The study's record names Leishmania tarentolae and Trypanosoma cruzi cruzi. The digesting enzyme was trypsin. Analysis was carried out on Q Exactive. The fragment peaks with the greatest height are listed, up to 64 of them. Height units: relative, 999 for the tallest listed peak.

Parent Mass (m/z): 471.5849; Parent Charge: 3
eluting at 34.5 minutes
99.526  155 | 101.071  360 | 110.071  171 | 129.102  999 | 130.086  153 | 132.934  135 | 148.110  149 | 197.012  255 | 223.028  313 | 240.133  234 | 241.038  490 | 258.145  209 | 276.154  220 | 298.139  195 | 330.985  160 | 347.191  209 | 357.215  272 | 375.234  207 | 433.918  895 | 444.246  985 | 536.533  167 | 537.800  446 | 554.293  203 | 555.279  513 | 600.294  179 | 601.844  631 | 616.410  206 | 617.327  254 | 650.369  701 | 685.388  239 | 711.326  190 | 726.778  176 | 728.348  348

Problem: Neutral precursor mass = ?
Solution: In daltons, 1411.733, from (m/z − 1.00728) × 3.

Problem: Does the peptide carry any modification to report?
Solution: Nope.

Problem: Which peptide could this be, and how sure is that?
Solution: KEVDQQLQPAEK [near certain, 99%]

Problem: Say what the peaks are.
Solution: 276.154 y2 | 347.191 y3 | 444.246 y4 | 685.388 y6 | 258.145 b2 | 357.215 b3 | 600.294 b5 | 728.348 b6 | 129.102 y1-H2O | 130.086 y1-NH3 | 554.293 y5-H2O | 555.279 y5-NH3 | 240.133 b2-H2O | 711.326 b6-NH3 | 298.139 PAE internal | 101.071 immonium Q

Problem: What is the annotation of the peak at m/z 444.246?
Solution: The m/z 444.246 peak is y4, meaning the last 4 residues (PAEK), charge 1+.

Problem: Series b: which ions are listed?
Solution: b2, b3, b5 and b6.

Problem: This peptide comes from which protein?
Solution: Pyruvate dehydrogenase E1 component subunit alpha (C3747_2g671, O96865, Trypanosoma cruzi), residues 335 to 346; it is shared, with other genes numbering 1.